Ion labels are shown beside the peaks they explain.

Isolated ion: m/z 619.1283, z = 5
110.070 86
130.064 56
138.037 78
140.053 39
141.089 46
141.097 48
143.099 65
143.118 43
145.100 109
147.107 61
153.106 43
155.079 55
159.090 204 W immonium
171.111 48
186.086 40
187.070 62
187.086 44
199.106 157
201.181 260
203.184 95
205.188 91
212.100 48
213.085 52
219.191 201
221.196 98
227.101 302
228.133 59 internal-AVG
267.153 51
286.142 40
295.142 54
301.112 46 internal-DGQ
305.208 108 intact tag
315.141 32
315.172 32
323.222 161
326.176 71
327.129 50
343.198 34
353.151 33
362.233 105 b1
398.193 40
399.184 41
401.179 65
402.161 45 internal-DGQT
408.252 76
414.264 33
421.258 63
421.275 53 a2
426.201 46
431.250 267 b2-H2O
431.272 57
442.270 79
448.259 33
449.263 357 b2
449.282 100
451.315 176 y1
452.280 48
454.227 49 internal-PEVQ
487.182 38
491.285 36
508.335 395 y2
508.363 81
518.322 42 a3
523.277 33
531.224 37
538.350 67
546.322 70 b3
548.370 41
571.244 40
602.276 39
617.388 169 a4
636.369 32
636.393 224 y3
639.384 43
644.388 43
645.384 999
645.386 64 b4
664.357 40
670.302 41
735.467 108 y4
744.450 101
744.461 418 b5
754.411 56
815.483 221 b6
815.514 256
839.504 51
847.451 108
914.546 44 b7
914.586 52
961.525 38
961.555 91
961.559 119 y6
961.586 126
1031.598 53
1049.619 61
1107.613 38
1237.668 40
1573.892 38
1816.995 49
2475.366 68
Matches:
  (itraq8)-GSPVVAVGEDGQTWQTDVPEVQGK(itraq8) | 0.99
Formula: C121[13C]14H215N35[15N]2O45; Theoretical neutral mass: 3090.6083 Da; Matched intensity: 35%; Bonds covered: 12 of 23; Neutral mass: 3090.605 Da

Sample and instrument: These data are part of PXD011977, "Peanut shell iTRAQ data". Sample species: Arachis hypogaea. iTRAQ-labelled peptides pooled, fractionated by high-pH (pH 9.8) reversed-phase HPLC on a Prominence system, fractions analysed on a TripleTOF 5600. The sample: run type: fraction series; material: shell; extract: high-pH reversed-phase peptide fraction; itraq channels: mixed treatment conditions. Peptides were produced with trypsin as the protease. Acquisition instrument: TripleTOF 5600.